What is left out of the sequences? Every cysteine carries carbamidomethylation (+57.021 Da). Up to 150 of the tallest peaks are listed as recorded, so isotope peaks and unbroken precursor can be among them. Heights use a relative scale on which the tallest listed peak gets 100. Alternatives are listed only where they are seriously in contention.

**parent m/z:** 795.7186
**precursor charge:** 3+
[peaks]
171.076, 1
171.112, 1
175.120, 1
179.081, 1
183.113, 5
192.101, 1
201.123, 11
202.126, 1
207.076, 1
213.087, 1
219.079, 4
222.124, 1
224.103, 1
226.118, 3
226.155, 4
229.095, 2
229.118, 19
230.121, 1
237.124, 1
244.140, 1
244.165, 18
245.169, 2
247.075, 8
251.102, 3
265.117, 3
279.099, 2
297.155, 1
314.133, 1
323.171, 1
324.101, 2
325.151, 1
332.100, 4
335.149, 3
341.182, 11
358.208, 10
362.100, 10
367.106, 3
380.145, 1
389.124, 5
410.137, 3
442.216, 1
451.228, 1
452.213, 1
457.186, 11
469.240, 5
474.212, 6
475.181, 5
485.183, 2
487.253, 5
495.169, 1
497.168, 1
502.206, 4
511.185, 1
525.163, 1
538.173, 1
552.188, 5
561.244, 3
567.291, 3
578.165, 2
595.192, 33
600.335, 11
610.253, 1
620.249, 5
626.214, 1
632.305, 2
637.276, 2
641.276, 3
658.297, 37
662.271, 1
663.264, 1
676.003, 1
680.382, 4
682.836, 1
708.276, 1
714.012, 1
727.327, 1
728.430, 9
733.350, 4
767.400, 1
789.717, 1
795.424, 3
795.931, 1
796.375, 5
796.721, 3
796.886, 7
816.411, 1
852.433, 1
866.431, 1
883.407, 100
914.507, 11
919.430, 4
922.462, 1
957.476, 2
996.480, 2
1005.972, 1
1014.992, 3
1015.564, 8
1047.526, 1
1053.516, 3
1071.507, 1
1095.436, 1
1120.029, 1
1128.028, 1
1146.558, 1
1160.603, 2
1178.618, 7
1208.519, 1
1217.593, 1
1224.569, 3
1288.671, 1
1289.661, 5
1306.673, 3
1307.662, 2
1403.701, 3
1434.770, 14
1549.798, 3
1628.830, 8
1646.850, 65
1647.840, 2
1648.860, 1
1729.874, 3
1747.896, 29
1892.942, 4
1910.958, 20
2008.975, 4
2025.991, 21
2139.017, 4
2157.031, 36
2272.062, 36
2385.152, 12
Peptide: IDMDYTPDKQYTWKIENPK
Match confidence: 99%
Formula: C108H161N25O34S; Bonds covered: 18 of 18; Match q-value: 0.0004; Neutral mass: 2384.134 Da
Matched peaks: 201.123 = a2+, 202.126 = a2+ isotope, 213.087 = internal-PD, 219.079 = internal-DM-CO, 226.155 = y2-H2O+, 229.118 = b2+, 230.121 = b2+ isotope, 237.124 = internal-YT-CO, 244.165 = y2+, 245.169 = y2+ isotope, 247.075 = internal-DM, 251.102 = internal-DY-CO, 265.117 = internal-YT, 279.099 = internal-DY, 314.133 = internal-TPD, 341.182 = y3-NH3+, 358.208 = y3+, 362.100 = internal-DMD, 380.145 = internal-DYT, 410.137 = internal-MDY, 469.240 = y4-H2O+, 475.181 = b4+, 487.253 = y4+, 511.185 = internal-MDYT, 525.163 = internal-DMDY, 600.335 = y5+, 632.305 = internal-PDKQY, 676.003 = y16+++, 728.430 = y6+, 733.350 = internal-PDKQYT, 789.717 = prec-H2O+++, 914.507 = y7+, 1015.564 = y8+, 1120.029 = b18++, 1128.028 = y18-NH3++, 1160.603 = y9-H2O+, 1178.618 = y9+, 1288.671 = y10-H2O+, 1289.661 = y10-NH3+, 1306.673 = y10+, 1434.770 = y11+, 1549.798 = y12+, 1628.830 = y13-H2O+, 1646.850 = y13+, 1647.840 = y13+ isotope, 1729.874 = y14-H2O+, 1747.896 = y14+, 1892.942 = y15-H2O+, 1910.958 = y15+, 2008.975 = y16-NH3+, 2025.991 = y16+, 2139.017 = y17-H2O+, 2157.031 = y17+, 2272.062 = y18+, 2385.152 = prec+

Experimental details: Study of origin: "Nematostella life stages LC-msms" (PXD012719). The material is from Nematostella vectensis. Digestion: trypsin. MS/MS acquired on Q Exactive. Fragment m/z values are singly charged equivalents where a charge could be assigned, and as recorded otherwise.